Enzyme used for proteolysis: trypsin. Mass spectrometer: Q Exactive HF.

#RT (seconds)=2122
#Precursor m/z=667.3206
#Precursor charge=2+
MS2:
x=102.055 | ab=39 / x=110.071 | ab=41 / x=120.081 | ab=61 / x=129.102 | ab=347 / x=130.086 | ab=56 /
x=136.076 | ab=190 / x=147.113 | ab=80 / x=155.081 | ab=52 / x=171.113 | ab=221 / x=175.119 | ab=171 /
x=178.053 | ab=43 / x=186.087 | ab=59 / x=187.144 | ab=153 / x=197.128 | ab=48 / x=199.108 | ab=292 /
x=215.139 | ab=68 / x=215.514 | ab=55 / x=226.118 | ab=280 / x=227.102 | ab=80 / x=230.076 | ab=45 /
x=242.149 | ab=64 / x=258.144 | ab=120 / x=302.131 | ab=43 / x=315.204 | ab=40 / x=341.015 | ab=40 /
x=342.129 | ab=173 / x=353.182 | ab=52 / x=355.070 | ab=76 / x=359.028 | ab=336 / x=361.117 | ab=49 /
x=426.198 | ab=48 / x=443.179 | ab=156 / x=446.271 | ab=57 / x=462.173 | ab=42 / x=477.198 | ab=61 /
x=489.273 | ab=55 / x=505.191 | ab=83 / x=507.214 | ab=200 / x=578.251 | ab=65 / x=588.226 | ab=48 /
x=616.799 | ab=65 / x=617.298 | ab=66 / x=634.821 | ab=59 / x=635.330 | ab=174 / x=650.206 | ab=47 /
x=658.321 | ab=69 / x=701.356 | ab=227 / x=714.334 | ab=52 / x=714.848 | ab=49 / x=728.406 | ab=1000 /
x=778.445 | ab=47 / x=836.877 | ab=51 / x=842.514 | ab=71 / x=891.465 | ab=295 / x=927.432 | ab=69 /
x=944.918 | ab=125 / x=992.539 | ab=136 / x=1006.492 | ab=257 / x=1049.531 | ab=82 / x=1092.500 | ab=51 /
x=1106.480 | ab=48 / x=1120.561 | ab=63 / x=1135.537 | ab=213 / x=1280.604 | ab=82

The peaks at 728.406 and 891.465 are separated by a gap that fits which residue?
Between the peaks lies a gap of 163.059, matching tyrosine (Y), for which the residue mass is 163.063.

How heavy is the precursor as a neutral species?
With 1.00728 as the proton mass, (m/z − 1.00728) × 2 = 1332.627 Da.

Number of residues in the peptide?
Residues: 12.

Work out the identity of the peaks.
immonium E = 102.055, immonium Y = 136.076, a2+ = 171.113, y1+ = 175.119, b2+ = 199.108, internal AGL = 242.149, internal PEN(+0.98) = 342.129, b4+ = 443.179, y4+ = 446.271, internal PEN(+0.98)Y = 505.191, b5-H2O+ = 588.226, y11++ = 616.799, y11++ isotope = 617.298, parent-H2O++ = 658.321, y7+ = 728.406, y8+ = 891.465, y9+ = 1006.492, y10+ = 1135.537

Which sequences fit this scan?
TPEN(+0.98)YPNAGLTR
How sure: high
Not ruled out: none

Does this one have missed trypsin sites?
Zero.